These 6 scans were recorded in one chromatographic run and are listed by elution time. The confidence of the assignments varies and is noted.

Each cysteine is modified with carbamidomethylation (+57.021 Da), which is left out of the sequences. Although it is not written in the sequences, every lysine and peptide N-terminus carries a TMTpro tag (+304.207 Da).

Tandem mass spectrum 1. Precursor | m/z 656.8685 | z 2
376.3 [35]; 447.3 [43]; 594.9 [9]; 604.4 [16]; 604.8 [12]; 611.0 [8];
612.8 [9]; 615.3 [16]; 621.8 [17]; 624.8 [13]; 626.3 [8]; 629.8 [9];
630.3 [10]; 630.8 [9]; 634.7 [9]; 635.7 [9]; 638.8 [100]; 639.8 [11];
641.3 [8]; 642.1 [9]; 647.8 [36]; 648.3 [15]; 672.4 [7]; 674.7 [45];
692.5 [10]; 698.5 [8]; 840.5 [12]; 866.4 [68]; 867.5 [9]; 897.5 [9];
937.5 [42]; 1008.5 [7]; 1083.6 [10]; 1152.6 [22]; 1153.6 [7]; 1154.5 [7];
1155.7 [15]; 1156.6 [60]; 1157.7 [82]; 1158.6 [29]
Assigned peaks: nothing assigned
Match: unassigned
Observed mass: 1311.722 Da

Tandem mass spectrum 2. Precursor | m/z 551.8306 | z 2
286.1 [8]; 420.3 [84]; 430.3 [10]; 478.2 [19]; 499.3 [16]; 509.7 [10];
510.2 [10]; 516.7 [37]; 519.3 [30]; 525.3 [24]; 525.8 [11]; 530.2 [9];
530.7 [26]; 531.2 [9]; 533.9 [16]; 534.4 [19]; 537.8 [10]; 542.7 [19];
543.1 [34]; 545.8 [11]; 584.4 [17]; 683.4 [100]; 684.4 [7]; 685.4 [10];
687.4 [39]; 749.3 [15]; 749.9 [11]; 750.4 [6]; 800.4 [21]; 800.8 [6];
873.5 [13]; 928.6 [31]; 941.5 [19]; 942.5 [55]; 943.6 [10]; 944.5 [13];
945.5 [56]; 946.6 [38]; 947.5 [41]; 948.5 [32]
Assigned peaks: y2-NH3+ 286.1; b1+ 420.3; b2+ 519.3; precursor-H2O++ 543.1; y5+ 584.4; y6+ 683.4; y6+ isotope 684.4; b4+ 687.4; b5+ 800.4; b6+ 928.6
Match: DVPALQR (0.85)
Modifications: only the fixed ones
Calculated mass: 1101.6467 Da
Mass error: -0.0 ppm
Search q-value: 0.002
From protein: Uncharacterized protein (KY5_0196, A0A291Q141)
Observed mass: 1101.647 Da

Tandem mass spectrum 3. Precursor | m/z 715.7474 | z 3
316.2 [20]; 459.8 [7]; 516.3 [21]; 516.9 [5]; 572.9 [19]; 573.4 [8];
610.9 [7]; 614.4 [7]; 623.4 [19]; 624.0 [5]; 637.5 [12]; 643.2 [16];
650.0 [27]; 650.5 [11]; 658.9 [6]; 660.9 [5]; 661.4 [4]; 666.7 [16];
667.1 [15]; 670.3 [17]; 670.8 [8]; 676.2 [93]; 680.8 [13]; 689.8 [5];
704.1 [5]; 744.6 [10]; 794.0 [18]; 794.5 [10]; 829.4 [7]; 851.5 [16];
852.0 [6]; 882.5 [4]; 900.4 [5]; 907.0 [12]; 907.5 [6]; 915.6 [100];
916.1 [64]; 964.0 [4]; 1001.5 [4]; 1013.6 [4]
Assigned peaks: y7++ 516.3; y8++ 572.9; y9-H2O++ 614.4; y9++ 623.4; y10-H2O++ 650.0; y10++ 658.9; b3-NH3+ 670.3; y4+ 744.6; y13++ 794.5; b5+ 829.4; b6-H2O+ 882.5; b6+ 900.4; b7+ 1001.5; y7-H2O+ 1013.6
Match: RPEAAATLADTHGVK (0.60)
Observed mass: 2144.220 Da

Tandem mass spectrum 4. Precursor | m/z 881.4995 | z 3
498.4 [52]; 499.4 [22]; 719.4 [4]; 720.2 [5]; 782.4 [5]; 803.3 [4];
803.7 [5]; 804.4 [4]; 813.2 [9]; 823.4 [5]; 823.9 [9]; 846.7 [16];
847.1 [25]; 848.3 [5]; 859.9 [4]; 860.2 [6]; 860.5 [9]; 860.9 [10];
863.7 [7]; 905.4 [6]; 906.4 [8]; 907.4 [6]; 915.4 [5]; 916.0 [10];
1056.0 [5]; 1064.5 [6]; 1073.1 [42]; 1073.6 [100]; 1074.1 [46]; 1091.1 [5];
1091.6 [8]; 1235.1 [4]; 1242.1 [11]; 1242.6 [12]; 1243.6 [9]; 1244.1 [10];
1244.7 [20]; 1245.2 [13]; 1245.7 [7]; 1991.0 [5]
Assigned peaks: y4+ 498.4; y4+ isotope 499.4; y14++ 720.2; y7+ or y16++ 813.2; b14++ 823.9; b16-H2O++ 906.4; b16++ 915.4; b19++ 1073.1; b22++ 1235.1
Match: SEAATRPSVNSGALLASLDPLLR (0.40)
Observed mass: 2641.477 Da

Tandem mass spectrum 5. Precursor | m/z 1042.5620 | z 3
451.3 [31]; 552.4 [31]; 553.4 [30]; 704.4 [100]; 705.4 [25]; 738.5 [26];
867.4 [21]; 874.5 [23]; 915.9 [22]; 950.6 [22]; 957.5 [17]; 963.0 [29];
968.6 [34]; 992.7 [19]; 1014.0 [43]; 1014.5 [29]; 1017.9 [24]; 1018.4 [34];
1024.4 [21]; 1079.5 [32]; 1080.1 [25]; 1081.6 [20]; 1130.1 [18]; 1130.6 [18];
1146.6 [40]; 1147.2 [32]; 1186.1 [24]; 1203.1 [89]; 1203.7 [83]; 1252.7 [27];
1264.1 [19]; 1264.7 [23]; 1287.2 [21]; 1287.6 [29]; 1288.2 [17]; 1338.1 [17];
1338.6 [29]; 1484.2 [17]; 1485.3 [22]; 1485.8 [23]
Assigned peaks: y1+ 451.3; y2+ 552.4; y4+ 738.5; y5+ 867.4; b14++ 915.9; y6-H2O+ 950.6; b15-H2O++ 957.5; y6+ 968.6; b16-H2O++ 1014.0; b17++ 1079.5; y7+ 1081.6; b21++ 1287.6; b22++ 1338.6
Match: IDYPGYLNGFATDVTLLTEDATK (0.90)
Modifications: only the fixed ones
Calculated mass: 3124.6465 Da
Mass error: +5.6 ppm
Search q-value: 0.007
From protein: Putative restriction endonuclease domain-containing protein (KY5_3611, A0A291QAB6)
Observed mass: 3124.664 Da

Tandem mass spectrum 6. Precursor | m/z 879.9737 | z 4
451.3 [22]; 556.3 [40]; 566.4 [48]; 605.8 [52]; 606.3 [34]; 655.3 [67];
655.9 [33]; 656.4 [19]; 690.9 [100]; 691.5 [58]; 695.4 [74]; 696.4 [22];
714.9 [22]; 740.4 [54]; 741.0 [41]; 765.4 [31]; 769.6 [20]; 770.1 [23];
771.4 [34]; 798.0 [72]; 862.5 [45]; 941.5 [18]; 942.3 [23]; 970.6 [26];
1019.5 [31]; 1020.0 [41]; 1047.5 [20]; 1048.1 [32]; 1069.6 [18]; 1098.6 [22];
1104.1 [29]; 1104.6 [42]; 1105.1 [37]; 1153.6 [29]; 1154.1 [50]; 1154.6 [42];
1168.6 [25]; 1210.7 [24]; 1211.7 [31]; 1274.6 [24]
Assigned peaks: nothing assigned
Match: no confident match
Observed mass: 3515.866 Da

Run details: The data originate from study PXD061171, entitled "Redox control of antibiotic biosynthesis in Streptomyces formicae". Sample organism: Streptomyces formicae. Sample conditions: material: whole-cell biomass; medium: SFM agar; time: 5 days growth. Enzyme used for proteolysis: trypsin. MS/MS on Orbitrap Eclipse, fragmentation by CID. MS2 resolution: low (0.5 m/z tolerance).